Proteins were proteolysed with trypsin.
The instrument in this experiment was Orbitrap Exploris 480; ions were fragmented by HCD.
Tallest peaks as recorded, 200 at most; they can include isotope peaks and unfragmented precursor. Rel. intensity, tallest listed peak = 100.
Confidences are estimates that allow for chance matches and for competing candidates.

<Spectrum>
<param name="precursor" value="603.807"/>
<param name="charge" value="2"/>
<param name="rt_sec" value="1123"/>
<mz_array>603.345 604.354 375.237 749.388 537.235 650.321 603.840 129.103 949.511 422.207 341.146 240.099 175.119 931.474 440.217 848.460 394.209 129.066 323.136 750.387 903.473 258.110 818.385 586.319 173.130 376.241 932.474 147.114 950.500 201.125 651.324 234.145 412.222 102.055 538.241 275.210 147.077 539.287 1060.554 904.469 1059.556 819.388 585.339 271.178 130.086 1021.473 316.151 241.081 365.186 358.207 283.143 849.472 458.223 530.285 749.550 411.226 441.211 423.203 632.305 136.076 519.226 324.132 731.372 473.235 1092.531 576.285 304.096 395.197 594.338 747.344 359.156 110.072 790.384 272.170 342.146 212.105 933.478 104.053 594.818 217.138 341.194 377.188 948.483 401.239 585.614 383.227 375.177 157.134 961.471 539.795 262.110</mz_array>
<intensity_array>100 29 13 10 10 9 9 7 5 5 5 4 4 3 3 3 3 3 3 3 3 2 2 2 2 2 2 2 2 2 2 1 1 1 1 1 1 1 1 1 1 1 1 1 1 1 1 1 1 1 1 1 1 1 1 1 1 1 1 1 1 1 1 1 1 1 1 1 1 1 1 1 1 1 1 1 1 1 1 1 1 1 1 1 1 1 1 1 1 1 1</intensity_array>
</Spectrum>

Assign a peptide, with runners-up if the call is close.
EQTVVIN[Deamidated]GMSK
Assignment confidence: 99%
Other contenders: -

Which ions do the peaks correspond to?
749.388 (y(7)), 537.235 (y(5)), 650.321 (y(6)), 129.103 (y(1)-H2O), 949.511 (y(9)), 422.207 (y(4)), 341.146 (b(3)-H2O), 240.099 (b(2)-H2O), 440.217 (b(4)-H2O), 848.460 (y(8)), 750.387 (y(7) isotope), 258.110 (b(2)), 173.130 (int(TV-CO)), 147.114 (y(1)), 201.125 (int(TV)), 651.324 (y(6) isotope), 234.145 (y(2)), 102.055 (a(1)), 538.241 (y(5) isotope), 539.287 (y(10) 2+), 1060.554 (y(10)-NH3), 1059.556 (y(10)-H2O), 130.086 (y(1)-NH3), 241.081 (b(2)-NH3), 365.186 (y(3)), 458.223 (b(4)), 530.285 (y(10)-H2O 2+), 632.305 (y(6)-H2O), 519.226 (y(5)-H2O), 731.372 (y(7)-H2O), 304.096 (int(N[Deamidated]GM)), 359.156 (b(3)), 342.146 (b(3)-H2O isotope), 104.053 (Imm-M)

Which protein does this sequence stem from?
Aminotransferase (GFC01_16665, A0A6N7IXG5, Desulfofundulus thermobenzoicus), residues 227 to 237; the same sequence is also encoded elsewhere (other genes: 1).

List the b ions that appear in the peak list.
b2, b3 and b4.

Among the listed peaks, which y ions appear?
y1, y2, y3, y4, y5, y6, y7, y8, y9 and y10.